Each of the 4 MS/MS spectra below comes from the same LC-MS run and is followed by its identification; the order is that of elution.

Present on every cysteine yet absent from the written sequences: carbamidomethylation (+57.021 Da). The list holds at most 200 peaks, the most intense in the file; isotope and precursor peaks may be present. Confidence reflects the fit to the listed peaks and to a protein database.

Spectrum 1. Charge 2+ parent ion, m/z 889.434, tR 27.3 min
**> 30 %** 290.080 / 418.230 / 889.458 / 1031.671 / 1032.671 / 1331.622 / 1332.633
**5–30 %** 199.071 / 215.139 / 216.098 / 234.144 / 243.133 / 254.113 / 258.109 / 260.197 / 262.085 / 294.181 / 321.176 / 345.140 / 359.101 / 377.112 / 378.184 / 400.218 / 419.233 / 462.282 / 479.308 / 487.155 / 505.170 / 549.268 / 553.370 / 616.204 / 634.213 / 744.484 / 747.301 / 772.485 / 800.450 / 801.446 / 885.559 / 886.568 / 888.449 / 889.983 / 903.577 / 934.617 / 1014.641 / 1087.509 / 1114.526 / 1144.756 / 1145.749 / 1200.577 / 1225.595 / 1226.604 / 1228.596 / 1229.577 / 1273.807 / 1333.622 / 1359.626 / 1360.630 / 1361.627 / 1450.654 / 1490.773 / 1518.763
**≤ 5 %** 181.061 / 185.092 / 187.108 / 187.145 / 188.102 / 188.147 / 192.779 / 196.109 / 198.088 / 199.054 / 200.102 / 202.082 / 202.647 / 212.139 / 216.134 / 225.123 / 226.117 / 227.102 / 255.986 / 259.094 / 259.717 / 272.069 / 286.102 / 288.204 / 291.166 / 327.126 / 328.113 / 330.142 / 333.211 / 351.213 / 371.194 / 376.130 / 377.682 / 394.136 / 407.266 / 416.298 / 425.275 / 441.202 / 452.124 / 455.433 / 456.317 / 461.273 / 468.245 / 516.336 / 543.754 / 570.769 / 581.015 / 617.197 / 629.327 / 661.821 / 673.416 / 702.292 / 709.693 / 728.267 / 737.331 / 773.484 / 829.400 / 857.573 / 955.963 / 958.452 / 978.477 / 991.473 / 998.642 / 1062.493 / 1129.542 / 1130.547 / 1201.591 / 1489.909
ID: TLEERAEEQAAMPSSK selected as M+1
P(correct): 99%
Mods: none; Elemental formula: C72H121N21O29S; Cleavages seen: 9 of 15; From protein: PUM-HD domain-containing protein (LMXM_25_2360, E9AXX0)
Labelled peaks: 418.23: y4; 1332.63: a12 iso1; 1331.62: a12; 234.14: y2; 1359.63: b12; 1360.63: b12 iso1; 1228.60: b11; 215.14: b2; 419.23: y4 iso1; 321.18: y3; 549.27: y5; 400.22: y4-H2O; 1361.63: b12 iso2; 216.13: y2-H2O; 958.45: b8; 187.15: a2; 829.40: b7; 570.77: b10-NH3++; 629.33: b5; 543.75: b9++

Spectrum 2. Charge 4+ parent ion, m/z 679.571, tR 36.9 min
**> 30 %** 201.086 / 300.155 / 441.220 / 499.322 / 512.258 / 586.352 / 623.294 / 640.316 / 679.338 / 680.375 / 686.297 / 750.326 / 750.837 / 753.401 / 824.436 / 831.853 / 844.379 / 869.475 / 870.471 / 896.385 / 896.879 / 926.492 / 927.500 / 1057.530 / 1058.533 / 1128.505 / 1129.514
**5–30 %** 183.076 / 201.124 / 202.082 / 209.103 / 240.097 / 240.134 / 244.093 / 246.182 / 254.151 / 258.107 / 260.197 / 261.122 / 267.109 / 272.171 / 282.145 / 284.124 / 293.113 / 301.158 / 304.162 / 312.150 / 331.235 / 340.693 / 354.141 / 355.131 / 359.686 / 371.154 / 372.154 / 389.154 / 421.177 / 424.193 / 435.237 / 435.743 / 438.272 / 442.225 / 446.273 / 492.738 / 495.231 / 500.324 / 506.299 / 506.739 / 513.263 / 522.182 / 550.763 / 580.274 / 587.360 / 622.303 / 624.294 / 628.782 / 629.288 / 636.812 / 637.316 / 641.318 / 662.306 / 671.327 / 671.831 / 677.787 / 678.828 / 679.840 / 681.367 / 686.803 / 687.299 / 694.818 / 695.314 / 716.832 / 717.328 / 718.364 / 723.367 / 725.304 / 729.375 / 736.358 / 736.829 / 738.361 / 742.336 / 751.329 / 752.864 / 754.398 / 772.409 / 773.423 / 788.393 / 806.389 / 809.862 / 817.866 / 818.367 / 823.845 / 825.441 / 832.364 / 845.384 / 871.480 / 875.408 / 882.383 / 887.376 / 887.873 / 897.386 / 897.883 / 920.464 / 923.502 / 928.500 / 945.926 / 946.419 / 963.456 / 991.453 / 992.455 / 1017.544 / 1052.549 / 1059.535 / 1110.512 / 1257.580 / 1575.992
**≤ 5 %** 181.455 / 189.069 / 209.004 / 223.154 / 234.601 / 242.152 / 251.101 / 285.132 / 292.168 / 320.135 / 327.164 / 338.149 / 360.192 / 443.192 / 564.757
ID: SLEQDRDFHQDQYEVALQAHER selected as M+1
P(correct): 99%
Mods: none; Elemental formula: C115H172N36O41; Cleavages seen: 15 of 21; From protein: Uncharacterized protein (LMXM_36_1570, E9ASS7)
Labelled peaks: 640.32: y5; 512.26: y4; 824.44: y7; 750.33: b12++; 753.40: y6; 896.39: b14++; 896.88: b14++ iso1; 441.22: y3; 844.38: b7; 686.30: b11++; 300.16: internal EVA; 623.29: y5-NH3; 1128.51: b9; 1129.51: b9 iso1; 831.85: b13++; 825.44: y7 iso1; 754.40: y6 iso1; 923.50: y8; 372.15: internal QDQ; 686.80: b11++ iso1; 991.45: b8; 1052.55: y9; 897.39: b14++ iso2; 513.26: y4 iso1; 963.46: a8; 201.12: b2; 304.16: y2; 641.32: y5 iso1; 622.30: y5-H2O; 845.38: b7 iso1; 887.87: b14-NH3++; 424.19: y3-NH3; 244.09: internal QD; 945.93: b15++; 628.78: b10++; 209.10: internal AH; 282.15: internal EVA-H2O; 992.46: b8 iso1; 293.11: internal YE; 687.30: b11++ iso2; 897.88: b14++ iso3; 887.38: b14-H2O++; 624.29: y5-NH3 iso1; 495.23: y4-NH3; 629.29: y20++++; 677.79: b11-NH3++; 267.11: internal HE; 1257.58: y20++; 240.10: internal EQ-H2O; 301.16: internal EVA iso1; 258.11: internal EQ; 442.23: y3 iso1; 285.13: internal FH; 320.14: internal AHE-H2O; 564.76: b9++; 338.15: internal AHE; 242.15: internal LQ

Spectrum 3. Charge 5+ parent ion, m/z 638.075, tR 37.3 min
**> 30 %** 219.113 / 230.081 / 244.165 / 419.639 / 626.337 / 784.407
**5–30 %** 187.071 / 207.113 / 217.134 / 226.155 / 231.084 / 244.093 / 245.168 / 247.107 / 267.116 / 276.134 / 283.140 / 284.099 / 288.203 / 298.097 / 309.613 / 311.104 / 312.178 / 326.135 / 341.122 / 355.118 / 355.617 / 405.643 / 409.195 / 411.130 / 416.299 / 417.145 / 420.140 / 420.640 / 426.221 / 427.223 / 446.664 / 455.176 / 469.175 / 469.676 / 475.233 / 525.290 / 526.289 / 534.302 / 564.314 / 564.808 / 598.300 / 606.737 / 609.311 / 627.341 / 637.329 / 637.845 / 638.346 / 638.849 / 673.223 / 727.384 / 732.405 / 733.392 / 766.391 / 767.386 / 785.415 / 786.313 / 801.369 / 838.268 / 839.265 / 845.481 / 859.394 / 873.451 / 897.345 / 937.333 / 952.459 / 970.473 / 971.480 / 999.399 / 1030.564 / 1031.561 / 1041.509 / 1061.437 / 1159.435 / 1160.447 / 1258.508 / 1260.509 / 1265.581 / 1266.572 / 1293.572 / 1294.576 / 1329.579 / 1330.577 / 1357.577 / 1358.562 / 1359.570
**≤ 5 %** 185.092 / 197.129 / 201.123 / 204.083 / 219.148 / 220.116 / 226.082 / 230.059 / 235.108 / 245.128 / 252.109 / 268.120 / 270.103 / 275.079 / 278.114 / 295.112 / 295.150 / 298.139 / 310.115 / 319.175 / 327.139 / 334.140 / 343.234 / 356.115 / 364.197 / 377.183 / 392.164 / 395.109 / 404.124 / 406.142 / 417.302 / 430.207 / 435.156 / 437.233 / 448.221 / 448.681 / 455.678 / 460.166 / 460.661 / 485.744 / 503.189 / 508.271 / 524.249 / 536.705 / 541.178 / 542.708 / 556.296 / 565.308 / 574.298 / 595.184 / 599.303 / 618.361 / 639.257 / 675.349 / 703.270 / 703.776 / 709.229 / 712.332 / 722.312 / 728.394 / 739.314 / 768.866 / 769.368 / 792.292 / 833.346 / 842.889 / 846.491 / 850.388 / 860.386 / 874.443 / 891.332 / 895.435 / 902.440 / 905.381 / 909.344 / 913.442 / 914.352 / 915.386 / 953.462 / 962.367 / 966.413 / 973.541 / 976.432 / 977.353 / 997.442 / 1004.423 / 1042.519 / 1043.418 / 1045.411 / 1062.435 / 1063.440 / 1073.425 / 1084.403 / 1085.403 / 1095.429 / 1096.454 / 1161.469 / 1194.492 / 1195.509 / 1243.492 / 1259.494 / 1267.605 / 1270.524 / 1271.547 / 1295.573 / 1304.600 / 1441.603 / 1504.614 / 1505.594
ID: HCHCNEVFQLGDHTM[Oxidation]DFAGEGTTVNHR selected as M+1
P(correct): 99%
Mods: oxidation on M15; Elemental formula: C131H193N43O45S3; Cleavages seen: 18 of 26; From protein: Uncharacterized protein (LMXM_06_0270, E9AKQ5)
Labelled peaks: 419.64: b6++; 626.34: y5; 784.41: y7; 525.29: y4; 426.22: y3; 298.10: b2; 970.47: y9; 469.18: b7++; 420.14: b6++ iso1; 355.12: b5++; 838.27: b6; 727.38: y6; 937.33: b7; 276.13: internal FAG; 1041.51: y10; 785.42: y7 iso1; 312.18: y2; 627.34: y5 iso1; 971.48: y9 iso1; 839.27: b6 iso1; 409.20: y3-NH3; 526.29: y4 iso1; 355.62: b5++ iso1; 952.46: y9-H2O; 244.09: internal GEG; 766.39: y7-H2O; 417.15: b3-H2O; 469.68: b7++ iso1; 606.74: b9++; 427.22: y3 iso1; 609.31: y5-NH3; 411.13: b6-NH3++; 420.64: b6++ iso2; 334.14: internal DFA; 435.16: b3; 709.23: b5; 913.44: y8; 542.71: b8++; 1085.40: b8 iso1; 1042.52: y10 iso1; 404.12: internal CNE; 460.66: b7-NH3++; 909.34: a7; 1084.40: b8; 448.22: y8-H2O++; 226.08: internal GEG-H2O; 364.20: y6++; 595.18: b4; 895.44: y8-H2O; 270.10: a2; 1004.42: b26+++; 295.15: y2-NH3; 310.12: internal GDH; 728.39: y6 iso1; 460.17: b7-H2O++; 953.46: y9-H2O iso1; 356.12: b5++ iso2; 503.19: internal CNEV

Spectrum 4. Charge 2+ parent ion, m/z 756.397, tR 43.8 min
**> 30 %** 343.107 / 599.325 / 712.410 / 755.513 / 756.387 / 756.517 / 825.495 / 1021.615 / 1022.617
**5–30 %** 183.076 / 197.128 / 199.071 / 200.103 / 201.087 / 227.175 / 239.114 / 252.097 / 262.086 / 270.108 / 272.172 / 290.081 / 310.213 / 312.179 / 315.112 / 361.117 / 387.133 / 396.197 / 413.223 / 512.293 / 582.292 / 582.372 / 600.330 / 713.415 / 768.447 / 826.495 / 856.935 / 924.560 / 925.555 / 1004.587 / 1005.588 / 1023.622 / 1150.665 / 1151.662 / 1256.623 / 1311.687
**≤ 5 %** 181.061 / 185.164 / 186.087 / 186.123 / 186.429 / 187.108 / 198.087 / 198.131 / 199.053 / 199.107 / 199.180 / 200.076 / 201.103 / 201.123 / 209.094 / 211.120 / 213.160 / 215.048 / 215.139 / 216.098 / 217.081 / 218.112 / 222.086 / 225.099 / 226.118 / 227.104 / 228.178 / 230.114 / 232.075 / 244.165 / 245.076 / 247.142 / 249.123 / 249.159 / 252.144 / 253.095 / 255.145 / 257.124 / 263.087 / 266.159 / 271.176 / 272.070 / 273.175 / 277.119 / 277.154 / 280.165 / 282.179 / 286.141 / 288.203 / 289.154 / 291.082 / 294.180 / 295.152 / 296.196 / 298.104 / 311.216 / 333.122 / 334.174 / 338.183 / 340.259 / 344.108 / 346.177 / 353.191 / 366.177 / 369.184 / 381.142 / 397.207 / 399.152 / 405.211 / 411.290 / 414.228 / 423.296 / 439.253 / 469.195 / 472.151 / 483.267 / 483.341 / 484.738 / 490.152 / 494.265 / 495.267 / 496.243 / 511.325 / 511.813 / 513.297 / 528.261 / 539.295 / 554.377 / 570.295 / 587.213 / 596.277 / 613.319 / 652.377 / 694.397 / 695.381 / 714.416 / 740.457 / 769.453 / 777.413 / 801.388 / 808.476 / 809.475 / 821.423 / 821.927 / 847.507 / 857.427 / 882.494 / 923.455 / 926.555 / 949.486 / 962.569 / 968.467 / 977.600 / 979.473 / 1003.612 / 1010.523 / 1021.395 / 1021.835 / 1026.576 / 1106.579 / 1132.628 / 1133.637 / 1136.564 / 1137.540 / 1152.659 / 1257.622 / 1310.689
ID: EACEPVLLSVTHR selected as M+1
P(correct): 90%
Mods: only the fixed ones; Elemental formula: C64H107N19O21S; Cleavages seen: 10 of 12; From protein: Uncharacterized protein (LMXM_25_0600, E9AXD7)
Labelled peaks: 1021.62: y9; 1022.62: y9 iso1; 599.33: y5; 712.41: y6; 825.50: y7; 343.11: b3-H2O; 826.50: y7 iso1; 290.08: internal CE; 713.42: y6 iso1; 1023.62: y9 iso2; 361.12: b3; 197.13: internal PV; 183.08: b2-H2O; 310.21: internal PVL; 600.33: y5 iso1; 1151.66: y10 iso1; 924.56: y8; 1004.59: y9-NH3; 413.22: y3; 312.18: y2; 1005.59: y9-NH3 iso1; 262.09: internal CE-CO; 1150.67: y10; 925.56: y8 iso1; 201.09: b2; 227.18: internal LL; 239.11: internal TH; 396.20: y3-NH3; 512.29: y4; 387.13: internal CEP; 1311.69: y11 iso1; 344.11: b3-H2O iso1; 311.22: internal PVL iso1; 1003.61: y9-H2O; 295.15: y2-NH3; 199.18: internal LL-CO; 472.15: b4-H2O; 1310.69: y11; 695.38: y6-NH3; 414.23: y3 iso1; 187.11: internal SV; 272.07: internal CE-H2O; 513.30: y4 iso1; 1152.66: y10 iso2; 714.42: y6 iso2; 333.12: a3; 198.13: internal PV iso1; 423.30: internal PVLL; 211.12: internal TH-CO; 587.21: b5; 694.40: y6-H2O; 439.25: internal EPVL; 185.16: internal VL-CO; 495.27: y4-NH3; 926.56: y8 iso2; 213.16: internal VL; 338.18: internal VTH; 201.12: internal LS; 291.08: internal CE iso1; 228.18: internal LL iso1; 263.09: internal CE-CO iso1; 227.10: internal EP; 209.09: internal EP-H2O; 199.11: internal EP-CO; 232.08: internal AC

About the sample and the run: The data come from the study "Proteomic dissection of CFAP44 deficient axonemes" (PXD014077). Material from Leishmania mexicana MHOM/GT/2001/U1103 was analysed. Recorded for this sample: strain: MHOM/GT/2001/U1103 Cas9 T7; material: flagellar skeletons (axonemes) of promastigotes; genotype: parental (Cas9 T7); extract: detergent- and salt-insoluble flagellar skeleton fraction. Peptides were produced with trypsin as the protease. For these measurements the instrument was Q Exactive and fragmentation was done by HCD.